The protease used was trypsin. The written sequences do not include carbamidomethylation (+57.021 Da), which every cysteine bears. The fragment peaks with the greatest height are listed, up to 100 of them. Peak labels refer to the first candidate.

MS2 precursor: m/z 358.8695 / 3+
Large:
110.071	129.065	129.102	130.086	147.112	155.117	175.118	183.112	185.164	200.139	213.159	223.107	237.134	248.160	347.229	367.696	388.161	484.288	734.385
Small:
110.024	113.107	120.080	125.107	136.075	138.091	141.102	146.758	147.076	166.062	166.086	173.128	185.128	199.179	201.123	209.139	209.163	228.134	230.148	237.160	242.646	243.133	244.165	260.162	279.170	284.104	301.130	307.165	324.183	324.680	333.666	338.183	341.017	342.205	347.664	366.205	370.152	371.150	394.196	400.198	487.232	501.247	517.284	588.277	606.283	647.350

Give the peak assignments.
147.112: y1 +K
248.160: y2 +T
347.229: y3 +V
484.288: y4 +H
242.646: y4^2+
647.350: y5 +Y
324.183: y5^2+
734.385: y6 +S
367.696: y6^2+
228.134: b2 +NL
129.102: y1-H2O
130.086: y1-NH3
230.148: y2-H2O
200.139: a2
338.183: internal HVT
370.152: internal SYH-H2O
388.161: internal SYH
400.198: internal YHV
487.232: internal SYHV
501.247: internal LSYH
110.071: imm. H
136.075: imm. Y

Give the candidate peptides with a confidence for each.
NLLSYHVTK
Conf.: 99%